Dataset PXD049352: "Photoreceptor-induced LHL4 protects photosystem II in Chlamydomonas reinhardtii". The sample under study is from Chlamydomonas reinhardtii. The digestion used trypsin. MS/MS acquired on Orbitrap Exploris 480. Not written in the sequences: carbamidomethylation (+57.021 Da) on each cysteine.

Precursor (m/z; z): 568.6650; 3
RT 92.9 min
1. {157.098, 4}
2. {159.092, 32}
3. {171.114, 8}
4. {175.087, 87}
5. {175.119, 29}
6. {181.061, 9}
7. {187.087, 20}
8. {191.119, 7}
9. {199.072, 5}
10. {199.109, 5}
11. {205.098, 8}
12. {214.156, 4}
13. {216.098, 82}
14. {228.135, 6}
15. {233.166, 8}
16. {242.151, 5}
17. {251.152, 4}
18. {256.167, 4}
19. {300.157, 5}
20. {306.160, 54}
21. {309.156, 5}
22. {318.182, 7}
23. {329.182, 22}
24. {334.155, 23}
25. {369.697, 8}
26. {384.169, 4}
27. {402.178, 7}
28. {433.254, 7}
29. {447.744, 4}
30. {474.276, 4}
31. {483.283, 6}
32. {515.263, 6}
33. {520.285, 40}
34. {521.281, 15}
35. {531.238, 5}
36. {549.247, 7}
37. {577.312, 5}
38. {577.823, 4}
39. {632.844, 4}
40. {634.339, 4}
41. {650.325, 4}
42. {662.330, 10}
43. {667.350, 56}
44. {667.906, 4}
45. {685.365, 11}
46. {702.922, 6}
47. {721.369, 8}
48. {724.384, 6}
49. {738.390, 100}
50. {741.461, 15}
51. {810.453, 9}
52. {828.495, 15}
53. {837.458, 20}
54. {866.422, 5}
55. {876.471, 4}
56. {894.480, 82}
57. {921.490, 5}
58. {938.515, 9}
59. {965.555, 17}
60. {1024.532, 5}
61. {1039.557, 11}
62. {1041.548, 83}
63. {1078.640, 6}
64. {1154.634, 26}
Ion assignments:
m/z 175.119: y1
m/z 741.461: y7
m/z 828.495: y8
m/z 965.555: y9
m/z 483.283: y9²⁺
m/z 1078.640: y10
m/z 702.922: y14²⁺
m/z 300.157: b3
m/z 474.276: y9-H2O²⁺
Peptide candidates:
- ADLAGVVLHSPLLSGVR (good, 90%)
Calculated mass: 1702.9730 Da | Explained intensity: 10% | Backbone bonds with an ion: 6 of 16 | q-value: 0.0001 | From protein: Serine aminopeptidase S33 domain-containing protein (CHLRE_03g207041v5, A0A2K3DZT1) | Order not shown by the fragments: A1-L3, A4-V7, P11-V16